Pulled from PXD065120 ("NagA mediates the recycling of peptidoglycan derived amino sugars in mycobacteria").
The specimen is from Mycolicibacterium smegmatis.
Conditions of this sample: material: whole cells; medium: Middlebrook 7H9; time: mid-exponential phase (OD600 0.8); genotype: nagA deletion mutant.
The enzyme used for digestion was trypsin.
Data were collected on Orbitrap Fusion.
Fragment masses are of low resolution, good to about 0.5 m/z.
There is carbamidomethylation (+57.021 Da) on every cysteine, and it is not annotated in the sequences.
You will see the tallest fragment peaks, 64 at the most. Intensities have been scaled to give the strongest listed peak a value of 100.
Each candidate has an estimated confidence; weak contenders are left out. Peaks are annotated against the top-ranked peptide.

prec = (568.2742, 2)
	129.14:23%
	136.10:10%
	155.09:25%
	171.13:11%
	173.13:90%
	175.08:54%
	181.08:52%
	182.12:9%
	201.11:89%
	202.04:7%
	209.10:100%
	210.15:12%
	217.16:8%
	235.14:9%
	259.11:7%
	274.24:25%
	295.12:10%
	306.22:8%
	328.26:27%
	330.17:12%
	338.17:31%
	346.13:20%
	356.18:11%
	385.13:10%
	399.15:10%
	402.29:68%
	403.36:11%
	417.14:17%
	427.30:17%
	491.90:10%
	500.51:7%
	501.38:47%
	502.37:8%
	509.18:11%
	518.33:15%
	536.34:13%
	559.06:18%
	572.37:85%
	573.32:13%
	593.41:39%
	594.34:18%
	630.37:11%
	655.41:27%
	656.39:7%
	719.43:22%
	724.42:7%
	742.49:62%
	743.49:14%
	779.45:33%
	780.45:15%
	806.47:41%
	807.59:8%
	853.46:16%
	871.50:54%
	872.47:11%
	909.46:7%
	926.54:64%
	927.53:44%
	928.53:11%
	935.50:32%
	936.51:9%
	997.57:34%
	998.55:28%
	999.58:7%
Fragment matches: 175.08 y1+ | 274.24 y2+ | 402.29 y3+ | 501.38 y4+ | 572.37 y5+ | 719.43 y6+ | 806.47 y7+ | 935.50 y8+ | 201.11 b2+ | 330.17 b3+ | 417.14 b4+ | 399.15 b4-H2O+ | 173.13 a2+ | 403.36 y3+ iso1 | 502.37 y4+ iso1 | 573.32 y5+ iso1 | 807.59 y7+ iso1 | 936.51 y8+ iso1
Leading candidate: AEESM[+15.9949]AVQVR (99%)
Modified residues: oxidation on M5 | Monoisotopic mass: 1134.5339 Da | Error: -0.1 ppm | Share of listed intensity explained: 39% | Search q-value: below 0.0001 | Protein: Urocanate hydratase (hutU, A0QRN3) | Protein positions: 293-302 | Organism: Mycolicibacterium smegmatis | Observed mass: 1134.534 Da | Order not shown by the fragments: A1-E2